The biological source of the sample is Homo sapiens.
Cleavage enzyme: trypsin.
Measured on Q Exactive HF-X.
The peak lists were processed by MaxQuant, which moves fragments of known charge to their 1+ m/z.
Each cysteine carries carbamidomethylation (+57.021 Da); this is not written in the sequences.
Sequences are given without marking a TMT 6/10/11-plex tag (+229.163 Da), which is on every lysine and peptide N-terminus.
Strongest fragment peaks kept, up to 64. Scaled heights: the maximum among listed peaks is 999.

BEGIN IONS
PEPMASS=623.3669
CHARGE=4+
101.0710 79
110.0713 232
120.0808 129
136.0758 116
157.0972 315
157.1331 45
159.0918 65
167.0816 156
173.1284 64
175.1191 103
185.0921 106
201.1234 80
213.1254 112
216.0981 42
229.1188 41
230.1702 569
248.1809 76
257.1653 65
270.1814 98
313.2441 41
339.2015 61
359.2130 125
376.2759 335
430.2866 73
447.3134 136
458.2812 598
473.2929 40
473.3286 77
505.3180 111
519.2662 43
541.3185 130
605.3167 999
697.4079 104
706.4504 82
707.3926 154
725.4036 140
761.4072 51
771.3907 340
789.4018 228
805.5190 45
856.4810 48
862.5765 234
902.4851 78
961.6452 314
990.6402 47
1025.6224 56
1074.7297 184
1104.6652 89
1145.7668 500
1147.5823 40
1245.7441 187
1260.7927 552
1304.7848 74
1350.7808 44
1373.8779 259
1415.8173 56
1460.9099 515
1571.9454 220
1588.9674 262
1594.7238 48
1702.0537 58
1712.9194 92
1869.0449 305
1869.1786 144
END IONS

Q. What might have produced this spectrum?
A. EVM[Oxidation]PSIQSLDALVKEK
Estimated probability: 99%

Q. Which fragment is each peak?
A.
101.0710: Imm-Q
157.0972: internal PS-CO
167.0816: internal PS-H2O
173.1284: internal SI-CO
185.0921: internal PS
201.1234: internal SI
216.0981: internal QS
229.1188: internal LD
230.1702: whole tag
359.2130: b1+
376.2759: y1+
430.2866: a2+
458.2812: b2+
505.3180: y2+
541.3185: b3-CH4SO+
605.3167: b3+
725.4036: b5-CH4SO+
761.4072: a5+
771.3907: b5-H2O+
789.4018: b5+
862.5765: y3+
902.4851: b6+
961.6452: y4+
1074.7297: y5+
1145.7668: y6+
1260.7927: y7+
1373.8779: y8+
1460.9099: y9+
1571.9454: y10-NH3+
1588.9674: y10+
1702.0537: y11+